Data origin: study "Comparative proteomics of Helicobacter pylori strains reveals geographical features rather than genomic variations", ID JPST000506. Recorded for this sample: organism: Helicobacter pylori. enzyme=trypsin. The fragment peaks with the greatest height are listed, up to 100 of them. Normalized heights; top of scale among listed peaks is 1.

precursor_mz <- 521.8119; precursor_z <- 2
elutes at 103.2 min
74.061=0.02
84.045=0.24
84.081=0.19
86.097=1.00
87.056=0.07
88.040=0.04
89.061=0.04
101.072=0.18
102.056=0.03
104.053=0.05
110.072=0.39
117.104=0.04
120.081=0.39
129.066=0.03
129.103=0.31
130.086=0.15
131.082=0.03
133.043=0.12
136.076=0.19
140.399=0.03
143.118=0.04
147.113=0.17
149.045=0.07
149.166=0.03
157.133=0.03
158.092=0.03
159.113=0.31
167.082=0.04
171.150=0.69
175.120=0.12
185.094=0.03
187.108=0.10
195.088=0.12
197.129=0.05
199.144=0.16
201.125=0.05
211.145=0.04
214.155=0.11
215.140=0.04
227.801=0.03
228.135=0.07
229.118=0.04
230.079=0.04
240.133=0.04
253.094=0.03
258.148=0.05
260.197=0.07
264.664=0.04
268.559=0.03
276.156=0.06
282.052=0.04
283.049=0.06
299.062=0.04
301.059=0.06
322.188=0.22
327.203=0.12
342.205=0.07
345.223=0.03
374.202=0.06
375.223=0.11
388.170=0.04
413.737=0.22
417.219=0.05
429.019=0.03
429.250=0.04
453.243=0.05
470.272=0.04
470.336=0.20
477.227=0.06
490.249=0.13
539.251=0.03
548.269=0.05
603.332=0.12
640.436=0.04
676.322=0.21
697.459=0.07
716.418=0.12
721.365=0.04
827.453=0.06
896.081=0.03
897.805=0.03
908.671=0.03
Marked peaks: 147.11 [y1 +K], 276.16 [y2 +E], 375.22 [y3 +V], 490.25 [y4 +D], 603.33 [y5 +L], 716.42 [y6 +I], 199.14 [b2 +VV], 327.20 [b3 +Q], 129.10 [y1-H2O], 130.09 [y1-NH3], 258.15 [y2-H2O], 827.45 [y7-NH3], 413.74 [y7-H2O++], 171.15 [a2], 342.21 [ILD internal], 84.05 [imm E-H2O], 84.08 [imm K-NH3], 86.10 [imm L/I], 88.04 [imm D], 101.07 [imm Q], 102.06 [imm E]
Likeliest peptide: VVQILDVEK, secure, 99%
Modified residues: none | Chemical formula: C47H83N11O15 | Share of listed intensity explained: 48% | Cleavages seen: 7 of 8 | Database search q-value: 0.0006 | Protein: Chemotaxis protein CheV2 (cheV2, O25337) | Position in protein: 157-165 | Species: Helicobacter pylori | Neutral mass: 1041.609 Da